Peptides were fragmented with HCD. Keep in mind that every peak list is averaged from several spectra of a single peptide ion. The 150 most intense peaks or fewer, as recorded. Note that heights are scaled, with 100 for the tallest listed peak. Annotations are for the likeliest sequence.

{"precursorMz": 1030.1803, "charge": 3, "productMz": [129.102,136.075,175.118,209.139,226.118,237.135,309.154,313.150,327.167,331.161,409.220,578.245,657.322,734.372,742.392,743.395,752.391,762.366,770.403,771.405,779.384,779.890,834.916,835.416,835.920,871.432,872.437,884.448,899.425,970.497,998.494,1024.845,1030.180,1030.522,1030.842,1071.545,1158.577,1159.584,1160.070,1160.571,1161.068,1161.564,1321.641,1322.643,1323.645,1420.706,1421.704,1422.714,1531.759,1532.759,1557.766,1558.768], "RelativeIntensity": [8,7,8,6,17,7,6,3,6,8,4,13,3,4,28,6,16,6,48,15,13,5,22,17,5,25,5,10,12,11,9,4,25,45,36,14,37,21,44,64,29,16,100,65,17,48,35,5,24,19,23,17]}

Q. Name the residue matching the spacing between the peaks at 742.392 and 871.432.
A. Gap: 129.040 | Match: glutamate (E) | Residue mass: 129.043

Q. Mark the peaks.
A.
| m/z | ion |
|---|---|
| 1321.641 | y11 |
| 1322.643 | y11 M+1 |
| 1160.571 | y20++ M+1 |
| 770.403 | b7 |
| 1420.706 | y12 |
| 1030.522 | precursor+++ M+1 |
| 1160.070 | y20++ |
| 1158.577 | y10 |
| 1030.842 | precursor+++ M+2 |
| 1421.704 | y12 M+1 |
| 1161.068 | y20++ M+2 |
| 742.392 | y6 |
| 1030.180 | precursor+++ |
| 871.432 | y7 |
| 1531.759 | b14 |
| 1557.766 | y13 |
| 834.916 | b15++ |
| 1159.584 | y10 M+1 |
| 1532.759 | b14 M+1 |
| 226.118 | b2-H2O |
| 1558.768 | y13 M+1 |
| 835.416 | b15++ M+1 |
| 1323.645 | y11 M+2 |
| 752.391 | b7-H2O |
| 1161.564 | y20++ M+3 |
| 771.405 | b7 M+1 |
| 1071.545 | y9 |
| 779.384 | y13++ |
| 578.245 | PTYTD internal |
| 970.497 | y8 |
| 884.448 | b16++ |
| 175.118 | y1 |
| 331.161 | b3 |
| 136.075 | immonium Y |
| 237.135 | HV internal |
| 743.395 | y6 M+1 |
| 327.167 | PQT internal |
| 209.139 | HV-CO internal |
| 309.154 | PQT-H2O internal |
| 872.437 | y7 M+1 |
| 1422.714 | y12 M+2 |
| 779.890 | y13++ M+1 |
| 835.920 | b15++ M+2 |
| 409.220 | y3 |
| 313.150 | b3-H2O |
| 657.322 | b6 |

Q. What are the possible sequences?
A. KDSPQTIPTYTDALHVYSTVEGYIAYR (0.99)